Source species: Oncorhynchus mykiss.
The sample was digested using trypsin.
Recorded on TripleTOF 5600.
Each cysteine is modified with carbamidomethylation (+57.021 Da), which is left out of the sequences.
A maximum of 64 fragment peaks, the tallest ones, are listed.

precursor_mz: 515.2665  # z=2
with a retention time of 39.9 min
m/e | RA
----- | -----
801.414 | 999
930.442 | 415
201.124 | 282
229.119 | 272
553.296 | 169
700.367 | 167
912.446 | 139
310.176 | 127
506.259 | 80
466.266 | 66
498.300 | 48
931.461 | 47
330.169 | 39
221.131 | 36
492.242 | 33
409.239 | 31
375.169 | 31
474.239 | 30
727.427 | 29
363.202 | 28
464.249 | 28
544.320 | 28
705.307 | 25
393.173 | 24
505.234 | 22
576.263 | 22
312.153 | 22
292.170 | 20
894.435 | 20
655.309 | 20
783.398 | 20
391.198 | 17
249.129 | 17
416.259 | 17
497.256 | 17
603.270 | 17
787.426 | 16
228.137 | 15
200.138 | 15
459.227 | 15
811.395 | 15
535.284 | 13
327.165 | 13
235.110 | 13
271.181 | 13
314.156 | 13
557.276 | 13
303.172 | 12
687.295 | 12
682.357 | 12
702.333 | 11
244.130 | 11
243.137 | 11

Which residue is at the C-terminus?
K (lysine).

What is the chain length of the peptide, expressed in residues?
9 residues long.

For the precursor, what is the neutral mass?
1028.518 Da. Working: subtract the proton mass 1.00728 from the m/z, then multiply by 2.

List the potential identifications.
VETFSGVYK
Confidence in the match: almost certain

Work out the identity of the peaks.
y7 801.41, y8 930.44, a2 201.12, b2 229.12, y5 553.30, y6 700.37, y8-H2O 912.45, y2 310.18, p-H2O^2+ 506.26, y4 466.27, b3 330.17, y3 409.24, b3-H2O 312.15, y7-H2O 783.40, internal FSGV 391.20, b6-H2O 603.27, b4-H2O 459.23, y5-H2O 535.28, internal FS 235.11, y6-H2O 682.36, internal SGV 244.13